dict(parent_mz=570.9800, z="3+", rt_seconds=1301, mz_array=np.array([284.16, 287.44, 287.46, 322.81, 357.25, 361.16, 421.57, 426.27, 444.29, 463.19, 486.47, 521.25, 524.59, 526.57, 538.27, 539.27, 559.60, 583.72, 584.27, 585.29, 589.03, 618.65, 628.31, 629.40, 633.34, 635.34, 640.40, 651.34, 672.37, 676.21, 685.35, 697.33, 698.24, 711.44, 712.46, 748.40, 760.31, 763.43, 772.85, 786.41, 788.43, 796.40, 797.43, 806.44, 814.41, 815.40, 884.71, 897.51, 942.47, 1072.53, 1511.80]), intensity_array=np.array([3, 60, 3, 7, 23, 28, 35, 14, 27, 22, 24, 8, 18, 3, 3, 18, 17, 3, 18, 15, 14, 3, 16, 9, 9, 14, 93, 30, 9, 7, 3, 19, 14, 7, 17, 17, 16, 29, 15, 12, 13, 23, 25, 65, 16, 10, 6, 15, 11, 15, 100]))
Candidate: DLHATLYWAPVSPLK, strong
Mods: none
Formula: C82H123N19O21
Calculated monoisotopic mass: 1709.9141 Da
Precursor mass error: +2.4 ppm
Fragment ions: y3 = 357.25, y4 = 444.29, y6 = 640.40, y7 = 711.44, y8 = 897.51, b6 = 651.34, b7 = 814.41, y4-H2O = 426.27, b6-H2O = 633.34, b7-H2O = 796.40, a7 = 786.41, int. PVS = 284.16

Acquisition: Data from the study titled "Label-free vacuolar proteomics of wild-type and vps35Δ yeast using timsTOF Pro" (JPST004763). The biological source of the sample is Saccharomyces cerevisiae. Sample details: strain: BY4741; material: isolated vacuoles; genotype: vps35 deletion; time: stationary phase. The digesting enzyme was trypsin. These spectra were measured on timsTOF Pro.